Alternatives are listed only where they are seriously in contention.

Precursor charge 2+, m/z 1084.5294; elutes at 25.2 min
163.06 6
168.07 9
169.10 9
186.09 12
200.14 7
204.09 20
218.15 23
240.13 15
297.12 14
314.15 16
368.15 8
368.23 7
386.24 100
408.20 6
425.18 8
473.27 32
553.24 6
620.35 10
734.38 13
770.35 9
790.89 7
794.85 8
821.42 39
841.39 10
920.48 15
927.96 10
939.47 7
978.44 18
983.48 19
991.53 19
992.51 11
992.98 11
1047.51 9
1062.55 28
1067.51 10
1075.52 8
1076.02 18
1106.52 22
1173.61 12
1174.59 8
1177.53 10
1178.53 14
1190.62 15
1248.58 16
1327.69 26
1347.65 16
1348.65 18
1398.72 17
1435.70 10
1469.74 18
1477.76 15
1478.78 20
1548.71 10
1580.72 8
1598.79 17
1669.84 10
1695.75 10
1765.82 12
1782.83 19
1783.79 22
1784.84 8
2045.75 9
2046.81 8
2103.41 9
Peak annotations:
- 169.10: internal PA
- 186.09: b(2)
- 200.14: y(2)-H2O
- 218.15: y(2)
- 240.13: internal PAA
- 297.12: b(3)-NH3
- 314.15: b(3)
- 368.23: y(4)-H2O
- 386.24: y(4)
- 408.20: internal AAHQ
- 473.27: y(5)
- 553.24: b(6)-NH3
- 620.35: y(6)
- 734.38: y(7)
- 770.35: b(8)
- 790.89: y(16)-H2O²⁺
- 821.42: y(8)
- 841.39: b(9)
- 920.48: y(9)
- 927.96: y(19)²⁺
- 978.44: b(10)
- 983.48: y(20)-NH3²⁺
- 991.53: y(10)
- 1047.51: y(21)-NH3²⁺
- 1062.55: y(11)
- 1075.52: precursor-H2O²⁺
- 1076.02: precursor-NH3²⁺
- 1106.52: b(11)
- 1173.61: y(12)-NH3
- 1177.53: b(12)
- 1178.53: b(12)+i
- 1190.62: y(12)
- 1248.58: b(13)
- 1327.69: y(13)
- 1347.65: b(14)
- 1348.65: b(14)+i
- 1398.72: y(14)
- 1469.74: y(15)
- 1548.71: b(16)
- 1598.79: y(16)
- 1669.84: y(17)
- 1765.82: b(18)-NH3
- 1782.83: b(18)
Candidate: GQQGQAEAAHQAAVSNFSPAAK, probability 99%
Chemical formula: C91H142N30O32
Monoisotopic mass: 2167.0406 Da
Precursor error: +1.7 ppm
Explained intensity: 77%
Bonds covered: 17 of 21
Residues the ladder does not order: G1-Q2, G4-Q5, P19-A20, A21-K22

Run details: Apparently 1 µg total protein injected on a Q Exactive with a 12 cm column at room temperature; acetic acid may have been used in extraction. The digesting enzyme was trypsin. The fragments were produced by HCD.